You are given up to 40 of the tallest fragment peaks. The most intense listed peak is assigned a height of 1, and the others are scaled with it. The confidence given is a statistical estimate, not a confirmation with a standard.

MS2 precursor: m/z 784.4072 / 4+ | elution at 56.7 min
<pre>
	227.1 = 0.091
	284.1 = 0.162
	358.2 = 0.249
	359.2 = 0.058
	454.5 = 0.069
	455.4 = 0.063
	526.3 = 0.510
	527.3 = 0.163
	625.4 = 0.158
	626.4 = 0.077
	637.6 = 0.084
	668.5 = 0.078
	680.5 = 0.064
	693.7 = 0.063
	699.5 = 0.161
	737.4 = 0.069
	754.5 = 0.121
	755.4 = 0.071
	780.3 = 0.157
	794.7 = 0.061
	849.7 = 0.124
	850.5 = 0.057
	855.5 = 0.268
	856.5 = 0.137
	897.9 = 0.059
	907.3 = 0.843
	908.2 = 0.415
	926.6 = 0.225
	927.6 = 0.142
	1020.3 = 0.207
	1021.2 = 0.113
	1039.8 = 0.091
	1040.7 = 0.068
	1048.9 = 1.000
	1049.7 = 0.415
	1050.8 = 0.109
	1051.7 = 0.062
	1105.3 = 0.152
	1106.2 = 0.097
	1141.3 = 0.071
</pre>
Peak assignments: 358.2 y3 | 526.3 y5 | 625.4 y6 | 754.5 y7 | 855.5 y8 | 926.6 y9 | 454.5 b4 | 668.5 b6 | 907.3 b16^2 | 637.6 b17^3 | 1020.3 b18^2 | 680.5 b18^3 | 1048.9 b19^2 | 699.5 b19^3 | 1105.3 b20^2 | 737.4 y7-NH3 | 897.9 b16-H2O^2 | 849.7 b15^2 or y16^2 | 1039.8 b19-H2O^2 or y10 | 780.3 prec-H2O^4 | 359.2 y3 M+1 | 527.3 y5 M+1 | 626.4 y6 M+1 | 755.4 y7 M+1 | 856.5 y8 M+1 | 927.6 y9 M+1
Best candidate: KLVLTLGYSHPVEMEDPEGIATEVPAPNK, probability 90%
Calculated mass: 3133.6006 Da; Error: -0.3 ppm; Backbone bonds with an ion: 12 of 28; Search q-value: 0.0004; Protein match: Large ribosomal subunit protein uL6 (rplF, B8I7Z4); Location: 103-131

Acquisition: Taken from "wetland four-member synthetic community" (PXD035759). A four-species synthetic wetland community (cellulolytic fermenter, sulfate reducer, hydrogenotrophic and acetoclastic methanogens) was grown on cellulose for 7 days, with or without daily sulfate addition, to study cross-feeding and the response to sulfate intrusion. The sample: organism: Ruminiclostridium cellulolyticum + Desulfovibrio vulgaris + Methanospirillum hungatei + Methanosaeta concilii; strain: H10 + Hildenborough + JF-1 + GP6; material: cells (quad-culture cell pellet); medium: modified VM medium with 10 g/L cellulose. Protein cleavage by trypsin. Note that the data were acquired on LTQ Orbitrap Elite with HCD fragmentation. Fragments were measured at unit resolution, so match them within 0.5 m/z.